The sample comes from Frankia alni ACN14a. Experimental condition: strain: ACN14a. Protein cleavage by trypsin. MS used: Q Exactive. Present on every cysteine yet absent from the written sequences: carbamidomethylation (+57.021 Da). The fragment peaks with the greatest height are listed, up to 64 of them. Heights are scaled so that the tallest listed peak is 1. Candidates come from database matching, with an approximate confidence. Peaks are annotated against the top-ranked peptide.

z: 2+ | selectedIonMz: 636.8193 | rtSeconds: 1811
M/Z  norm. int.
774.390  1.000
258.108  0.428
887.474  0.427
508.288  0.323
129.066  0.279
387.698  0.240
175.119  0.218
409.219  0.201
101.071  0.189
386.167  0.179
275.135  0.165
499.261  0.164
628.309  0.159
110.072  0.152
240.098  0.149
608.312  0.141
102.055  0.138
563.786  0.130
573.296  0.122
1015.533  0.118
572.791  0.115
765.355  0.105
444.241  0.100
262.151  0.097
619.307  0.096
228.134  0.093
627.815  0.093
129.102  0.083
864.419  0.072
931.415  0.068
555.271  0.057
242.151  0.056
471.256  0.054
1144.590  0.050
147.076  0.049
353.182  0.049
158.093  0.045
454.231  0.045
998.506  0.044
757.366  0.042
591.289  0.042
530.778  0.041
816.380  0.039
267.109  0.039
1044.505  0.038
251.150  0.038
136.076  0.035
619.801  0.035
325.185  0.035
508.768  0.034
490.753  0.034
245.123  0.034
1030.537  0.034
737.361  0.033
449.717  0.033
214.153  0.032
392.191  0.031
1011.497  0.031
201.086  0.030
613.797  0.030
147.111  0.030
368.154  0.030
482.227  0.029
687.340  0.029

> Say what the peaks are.
774.390 (y6); 258.108 (b3); 887.474 (y7); 508.288 (y4); 129.066 (b2); 387.698 (y6^2); 175.119 (y1); 409.219 (y3); 101.071 (a2); 386.167 (b4); 499.261 (y8-18^2); 628.309 (precursor-17^2); 110.072 (imm. H); 240.098 (b3-18); 608.312 (y10^2); 102.055 (imm. E); 563.786 (y9-18^2); 1015.533 (y8); 572.791 (y9^2); 765.355 (b7); 444.241 (y7^2); 262.151 (y2); 627.815 (precursor-18^2); 864.419 (b8); 242.151 (internal-QL); 158.093 (y1-17); 998.506 (y8-17); 757.366 (y6-17); 267.109 (internal-HE); 251.150 (internal-LH); 245.123 (y2-17); 737.361 (a7); 214.153 (internal-QL-28); 392.191 (y3-17); 1011.497 (b9); 201.086 (internal-AE); 368.154 (b4-18); 482.227 (b5-17)

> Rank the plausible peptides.
GAEQLHEVFSR
Confidence: 99%
Probable co-eluting peptide: LNIDENPETAR, charge 2, m/z 636.31; its peaks: 228.134 (b2); 573.296 (y5); 687.340 (y6); 816.380 (y7); 931.415 (y8)